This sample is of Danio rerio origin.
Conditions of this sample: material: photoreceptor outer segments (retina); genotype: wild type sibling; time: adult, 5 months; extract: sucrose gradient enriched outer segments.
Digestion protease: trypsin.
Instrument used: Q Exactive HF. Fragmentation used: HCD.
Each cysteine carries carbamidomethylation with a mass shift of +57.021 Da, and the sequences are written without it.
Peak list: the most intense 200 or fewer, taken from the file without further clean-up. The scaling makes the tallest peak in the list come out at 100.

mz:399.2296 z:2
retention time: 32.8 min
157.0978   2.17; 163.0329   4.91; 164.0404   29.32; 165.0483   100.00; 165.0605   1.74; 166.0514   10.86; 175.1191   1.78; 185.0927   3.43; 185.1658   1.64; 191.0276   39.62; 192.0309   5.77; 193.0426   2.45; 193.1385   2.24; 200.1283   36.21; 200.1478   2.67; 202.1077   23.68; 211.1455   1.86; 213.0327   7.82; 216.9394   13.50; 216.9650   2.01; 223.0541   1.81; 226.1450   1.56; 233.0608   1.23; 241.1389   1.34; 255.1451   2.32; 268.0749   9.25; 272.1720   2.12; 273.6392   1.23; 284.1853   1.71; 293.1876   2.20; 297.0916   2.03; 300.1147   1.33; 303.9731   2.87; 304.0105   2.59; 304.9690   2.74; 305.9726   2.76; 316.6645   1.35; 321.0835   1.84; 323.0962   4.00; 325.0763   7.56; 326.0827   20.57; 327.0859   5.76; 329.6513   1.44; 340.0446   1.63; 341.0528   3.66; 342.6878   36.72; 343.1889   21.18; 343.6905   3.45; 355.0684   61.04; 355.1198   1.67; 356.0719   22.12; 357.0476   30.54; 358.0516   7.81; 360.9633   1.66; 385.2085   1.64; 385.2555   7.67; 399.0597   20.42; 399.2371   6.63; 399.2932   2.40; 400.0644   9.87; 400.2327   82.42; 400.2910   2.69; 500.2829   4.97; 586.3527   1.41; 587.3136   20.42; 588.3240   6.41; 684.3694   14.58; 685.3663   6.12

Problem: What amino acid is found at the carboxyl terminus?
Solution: R (arginine).

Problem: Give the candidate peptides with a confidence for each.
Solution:
1) IPSDIPR (confidence 0.99)

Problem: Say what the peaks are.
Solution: 175.1191 y1 | 211.1455 b2 | 255.1451 y2-NH3 | 272.1720 y2 | 342.6878 y6++ | 343.1889 y6++ isotope | 343.6905 y6++ 2nd isotope | 385.2555 y3 | 500.2829 y4 | 587.3136 y5 | 684.3694 y6

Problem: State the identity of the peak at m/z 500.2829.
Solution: The annotation at m/z 500.2829 is y4, which stands for the last 4 residues (DIPR), charge 1+.

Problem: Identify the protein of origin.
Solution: sn-1-specific diacylglycerol lipase ABHD11 (abhd11, Q6DRD9), residues 190 to 196.